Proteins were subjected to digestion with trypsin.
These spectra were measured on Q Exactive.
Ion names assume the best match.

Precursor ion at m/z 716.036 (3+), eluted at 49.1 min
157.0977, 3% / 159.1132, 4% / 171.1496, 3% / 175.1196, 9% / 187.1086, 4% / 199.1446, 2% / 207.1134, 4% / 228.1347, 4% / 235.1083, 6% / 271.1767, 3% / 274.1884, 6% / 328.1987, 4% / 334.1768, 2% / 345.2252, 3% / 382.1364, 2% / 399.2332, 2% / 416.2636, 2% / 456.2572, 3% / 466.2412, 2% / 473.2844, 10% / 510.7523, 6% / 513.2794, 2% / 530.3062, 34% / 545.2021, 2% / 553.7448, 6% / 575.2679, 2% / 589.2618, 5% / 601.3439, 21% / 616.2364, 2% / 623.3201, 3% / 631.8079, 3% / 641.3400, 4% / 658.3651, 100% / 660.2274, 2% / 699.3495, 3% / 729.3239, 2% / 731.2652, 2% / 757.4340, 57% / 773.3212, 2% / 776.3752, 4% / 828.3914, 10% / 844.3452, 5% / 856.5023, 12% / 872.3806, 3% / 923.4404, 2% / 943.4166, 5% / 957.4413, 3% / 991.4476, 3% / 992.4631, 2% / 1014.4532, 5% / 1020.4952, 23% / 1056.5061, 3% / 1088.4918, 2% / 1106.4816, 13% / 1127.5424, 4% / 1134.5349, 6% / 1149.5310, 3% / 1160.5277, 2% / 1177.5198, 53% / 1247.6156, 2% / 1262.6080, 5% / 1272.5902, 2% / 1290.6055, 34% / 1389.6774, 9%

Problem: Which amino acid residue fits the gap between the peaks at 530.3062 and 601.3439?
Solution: Difference 71.0377, in line with alanine (A) (residue mass 71.0371).

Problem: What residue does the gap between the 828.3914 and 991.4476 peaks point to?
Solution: Gap: 163.0562 | Match: tyrosine (Y) | Residue mass: 163.0633

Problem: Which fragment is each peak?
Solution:
  175.1196 y1 +R
  345.2252 y3 +GL
  416.2636 y4 +A
  473.2844 y5 +G
  530.3062 y6 +G
  601.3439 y7 +A
  658.3651 y8 +G
  757.4340 y9 +V
  856.5023 y10 +V
  235.1083 b2 +YA
  334.1768 b3 +V
  699.3495 b6 +IDH
  828.3914 b7 +E
  991.4476 b8 +Y
  1106.4816 b9 +D
  553.7448 b9^2
  1177.5198 b10 +A
  589.2618 b10^2
  1290.6055 b11 +L
  1389.6774 b12 +V
  271.1767 y2-NH3
  328.1987 y3-NH3
  399.2332 y4-NH3
  456.2572 y5-NH3
  513.2794 y6-NH3
  641.3400 y8-NH3
  1272.5902 b11-H2O
  207.1134 a2
  1149.5310 a10
  1262.6080 a11
  157.0977 int. VG
  171.1496 int. VV-CO
  199.1446 int. VV
  228.1347 int. VGA
  382.1364 int. DHE
  545.2021 int. DHEY

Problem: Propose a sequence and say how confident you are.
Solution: YAVIDHEYDALVVGAGGAGLR
Estimated confidence: very high, 99%
Runners-up: none found